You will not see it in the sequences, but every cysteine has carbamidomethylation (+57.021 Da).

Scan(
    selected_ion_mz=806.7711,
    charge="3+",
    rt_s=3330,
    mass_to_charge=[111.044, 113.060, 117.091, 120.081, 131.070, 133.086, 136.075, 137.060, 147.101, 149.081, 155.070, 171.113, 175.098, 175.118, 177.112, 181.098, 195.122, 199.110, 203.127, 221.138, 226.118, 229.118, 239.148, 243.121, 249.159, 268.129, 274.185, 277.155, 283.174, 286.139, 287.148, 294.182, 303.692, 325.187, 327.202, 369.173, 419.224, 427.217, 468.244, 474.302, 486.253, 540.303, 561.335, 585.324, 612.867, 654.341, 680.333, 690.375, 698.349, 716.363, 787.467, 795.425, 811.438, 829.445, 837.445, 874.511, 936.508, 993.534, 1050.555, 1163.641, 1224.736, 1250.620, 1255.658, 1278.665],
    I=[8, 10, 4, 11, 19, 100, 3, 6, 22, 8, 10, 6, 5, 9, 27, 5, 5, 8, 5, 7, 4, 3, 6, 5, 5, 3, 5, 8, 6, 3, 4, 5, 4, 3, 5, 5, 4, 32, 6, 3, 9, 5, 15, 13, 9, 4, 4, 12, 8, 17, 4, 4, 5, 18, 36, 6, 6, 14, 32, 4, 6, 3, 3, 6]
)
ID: PTSTVVMIPTIDLGGVFESTVVR (confidence 0.99)
Formula: C108H180N26O34S
Monoisotopic mass: 2417.2876 Da
Intensity explained: 49%
Cleavages seen: 17 of 22
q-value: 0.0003
Order taken from the database: P1-T2, T4-V5, P9-I11, T20-V21
Explained peaks: 120.081 imm F, 171.113 a2+, 175.118 y1+, 181.098 b2-H2O+, 199.110 b2+, 229.118 ID internal, 268.129 b3-H2O+, 274.185 y2+, 286.139 b3+, 327.202 LGGV internal, 369.173 b4-H2O+, 419.224 y7++, 427.217 PTID internal, 468.244 b5-H2O+, 474.302 y4+, 486.253 b5+, 540.303 PTIDL internal, 561.335 y5+, 585.324 b6+, 690.375 y6+, 698.349 b7-H2O+, 716.363 b7+, 795.425 y15++, 811.438 b8-H2O+, 829.445 b8+, 837.445 y7+, 936.508 y8+, 993.534 y9+, 1050.555 y10+, 1163.641 y11+, 1255.658 b12+, 1278.665 y12+

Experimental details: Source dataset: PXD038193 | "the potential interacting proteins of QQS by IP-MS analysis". The sample is from Arabidopsis thaliana. The study looks for proteins that interact with QQS in Arabidopsis anthers at flower stages 12-15. Anthers from plants overexpressing tagged QQS (35S:QQS-Flag or 35S:QQS-GFP) and from wild type were immunoprecipitated with anti-FLAG or anti-GFP and analysed by MS. Wild type serves as the background control for each tag. The proteins had been digested by trypsin. Spectra from LTQ, fragmentation method HCD.